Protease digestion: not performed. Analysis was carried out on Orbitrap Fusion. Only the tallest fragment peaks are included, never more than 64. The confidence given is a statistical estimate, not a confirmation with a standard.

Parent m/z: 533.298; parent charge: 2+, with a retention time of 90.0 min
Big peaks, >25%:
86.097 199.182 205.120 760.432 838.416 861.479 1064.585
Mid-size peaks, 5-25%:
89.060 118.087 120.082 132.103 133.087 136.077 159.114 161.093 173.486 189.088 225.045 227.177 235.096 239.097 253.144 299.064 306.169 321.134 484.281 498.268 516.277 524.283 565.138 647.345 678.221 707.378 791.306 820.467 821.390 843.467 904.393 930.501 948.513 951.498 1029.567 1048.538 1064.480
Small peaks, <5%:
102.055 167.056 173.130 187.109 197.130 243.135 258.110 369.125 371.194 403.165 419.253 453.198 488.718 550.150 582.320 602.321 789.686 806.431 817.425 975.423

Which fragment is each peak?
118.087 is y1; 205.120 is y2; 306.169 is y3; 419.253 is y4; 582.320 is y5; 227.177 is b2; 484.281 is b4; 647.345 is b5; 760.432 is b6; 861.479 is b7; 948.513 is b8; 187.109 is y2-H2O; 843.467 is b7-H2O; 930.501 is b8-H2O; 199.182 is a2; 161.093 is int(TS-CO); 189.088 is int(TS); 243.135 is int(LE); 258.110 is int(EQ); 371.194 is int(LEQ); 86.097 is immonium L/I; 102.055 is immonium E; 136.077 is immonium Y

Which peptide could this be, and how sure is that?
1. LLEQYLTSV: 99%

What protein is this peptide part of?
Centrosomal protein of 97 kDa (CEP97, Q8IW35), residues 771 to 779.

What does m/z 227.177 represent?
Ion: b2. m/z: 227.177. Corresponds to the first 2 residues (LL), charge 1+.

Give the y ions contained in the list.
y1, y2, y3, y4 and y5.

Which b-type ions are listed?
b2, b4, b5, b6, b7 and b8.